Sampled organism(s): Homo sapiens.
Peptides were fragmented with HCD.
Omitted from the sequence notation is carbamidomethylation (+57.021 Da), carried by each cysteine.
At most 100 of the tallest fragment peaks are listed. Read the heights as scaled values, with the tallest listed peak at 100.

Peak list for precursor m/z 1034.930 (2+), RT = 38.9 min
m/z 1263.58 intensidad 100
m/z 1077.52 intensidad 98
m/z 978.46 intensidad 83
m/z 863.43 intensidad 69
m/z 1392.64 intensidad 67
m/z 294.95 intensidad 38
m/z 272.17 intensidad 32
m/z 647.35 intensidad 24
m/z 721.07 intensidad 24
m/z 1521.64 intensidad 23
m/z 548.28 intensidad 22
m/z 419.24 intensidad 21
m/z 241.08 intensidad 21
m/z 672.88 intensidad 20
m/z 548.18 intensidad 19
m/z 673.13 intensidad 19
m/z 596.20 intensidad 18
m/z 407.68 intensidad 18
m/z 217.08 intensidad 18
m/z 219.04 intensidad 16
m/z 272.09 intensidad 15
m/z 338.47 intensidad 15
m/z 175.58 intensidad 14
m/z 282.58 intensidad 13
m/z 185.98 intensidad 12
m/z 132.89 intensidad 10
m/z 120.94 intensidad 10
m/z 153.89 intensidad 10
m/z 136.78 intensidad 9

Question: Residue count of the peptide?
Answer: 18 residues in total.

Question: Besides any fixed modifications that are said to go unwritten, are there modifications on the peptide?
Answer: None to report.

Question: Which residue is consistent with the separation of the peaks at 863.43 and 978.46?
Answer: The distance between the peaks is 115.03, which fits the residue mass of aspartate (D), 115.03.

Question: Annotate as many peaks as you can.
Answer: 272.17 [y2] | 419.24 [y3] | 548.28 [y4] | 647.35 [y5] | 863.43 [y7] | 978.46 [y8] | 1077.52 [y9] | 1263.58 [y11] | 548.18 [b5] | 272.09 [b3-H2O] | 217.08 [internal SE]

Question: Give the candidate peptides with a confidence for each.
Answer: DSSEEEEGEVDSEVEFPR
Reliability: 0.99